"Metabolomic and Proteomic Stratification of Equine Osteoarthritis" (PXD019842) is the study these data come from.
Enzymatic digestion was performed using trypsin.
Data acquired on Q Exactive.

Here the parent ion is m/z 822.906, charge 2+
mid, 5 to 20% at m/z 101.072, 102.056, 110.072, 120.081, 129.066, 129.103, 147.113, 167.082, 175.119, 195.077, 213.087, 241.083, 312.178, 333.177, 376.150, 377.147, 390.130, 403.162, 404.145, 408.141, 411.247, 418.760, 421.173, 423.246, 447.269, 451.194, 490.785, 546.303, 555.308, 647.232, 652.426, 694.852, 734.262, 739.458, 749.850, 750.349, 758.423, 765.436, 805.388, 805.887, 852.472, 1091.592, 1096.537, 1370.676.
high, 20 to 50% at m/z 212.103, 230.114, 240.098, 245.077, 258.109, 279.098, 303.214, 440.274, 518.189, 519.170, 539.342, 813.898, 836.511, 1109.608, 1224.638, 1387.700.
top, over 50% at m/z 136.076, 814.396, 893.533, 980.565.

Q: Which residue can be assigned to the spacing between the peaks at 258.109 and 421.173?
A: It works out to 163.064, which fits tyrosine (Y) (residue mass 163.063).

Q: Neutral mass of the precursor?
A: Taking the proton mass 1.00728 off the m/z and then multiplying by 2 gives 1643.797 Da.

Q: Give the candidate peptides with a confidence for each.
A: QEYDESGPSIVHRK
Certainty: confident
Next best: nothing close

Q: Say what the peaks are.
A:
101.07  a1
102.06  immonium E
110.07  immonium H
129.10  y1-18
136.08  immonium Y
147.11  y1
230.11  a2
240.10  b2-18
241.08  b2-17
245.08  int(DE)
258.11  b2
279.10  int(YD)
303.21  y2
390.13  int(EYD-18)
403.16  b3-18
404.15  b3-17
408.14  int(EYD)
418.76  y7^2
421.17  b3
423.25  y3-17
440.27  y3
447.27  y8^2
490.79  y9^2
518.19  b4-18
519.17  b4-17
539.34  y4
546.30  y10-18^2
555.31  y10^2
647.23  b5-18
652.43  y5
734.26  b6-18
739.46  y6
749.85  b13^2
750.35  b13^2 isotope
813.90  prec-18^2
814.40  prec-17^2
836.51  y7
893.53  y8
980.57  y9
1091.59  y10-18
1109.61  y10
1224.64  y11
1370.68  y12-17
1387.70  y12

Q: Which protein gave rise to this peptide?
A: Actin, cytoplasmic 1 (ACTB, P60708), residues 360 to 373 (not unique: other genes encoding it, 3).

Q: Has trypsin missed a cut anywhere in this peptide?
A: 1 missed: after R13.

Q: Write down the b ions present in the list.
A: b2, b3 and b13.